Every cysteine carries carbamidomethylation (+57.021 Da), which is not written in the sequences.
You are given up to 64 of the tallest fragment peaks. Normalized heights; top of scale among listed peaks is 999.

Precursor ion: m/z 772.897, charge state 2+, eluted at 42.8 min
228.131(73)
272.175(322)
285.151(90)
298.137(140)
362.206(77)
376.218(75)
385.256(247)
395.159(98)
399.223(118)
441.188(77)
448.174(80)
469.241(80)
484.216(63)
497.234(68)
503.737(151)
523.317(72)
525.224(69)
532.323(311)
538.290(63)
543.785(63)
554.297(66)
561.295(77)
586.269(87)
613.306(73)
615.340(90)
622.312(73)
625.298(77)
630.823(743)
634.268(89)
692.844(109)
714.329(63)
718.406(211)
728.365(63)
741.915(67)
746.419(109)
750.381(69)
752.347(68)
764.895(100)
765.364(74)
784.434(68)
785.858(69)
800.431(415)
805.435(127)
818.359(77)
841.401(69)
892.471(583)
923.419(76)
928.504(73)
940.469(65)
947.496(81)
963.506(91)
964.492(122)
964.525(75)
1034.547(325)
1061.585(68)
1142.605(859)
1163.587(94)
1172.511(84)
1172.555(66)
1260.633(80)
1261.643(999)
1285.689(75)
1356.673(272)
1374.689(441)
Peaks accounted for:
272.175 y2
385.256 y3
532.323 y4
718.406 y5
805.435 y6
892.471 y7
963.506 y8
1034.547 y9
1163.587 y10
1260.633 y11
630.823 y11^2
1374.689 y12
285.151 b3
622.312 y11-17^2
1356.673 y12-18
Best hit: GINPEAASSWFLPR 0.99
Molecular formula: C71H105N19O20
Calculated monoisotopic mass: 1543.7783 Da
Explained intensity: 40%
Bond coverage: 11 of 13
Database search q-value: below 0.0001
Protein match: Enoyl-CoA hydratase (CCNA_00996, A0A0H3C8D1)
Species: Caulobacter vibrioides
Measured neutral mass: 1543.779 Da
Stretches of unproven order: G1-I2, P13-R14

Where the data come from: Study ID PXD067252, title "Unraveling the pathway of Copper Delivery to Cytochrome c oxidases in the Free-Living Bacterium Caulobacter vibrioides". Sample from Caulobacter vibrioides NA1000. The sample: strain: NA1000; material: whole cells. Digestion enzyme: trypsin. The instrument was timsTOF Pro.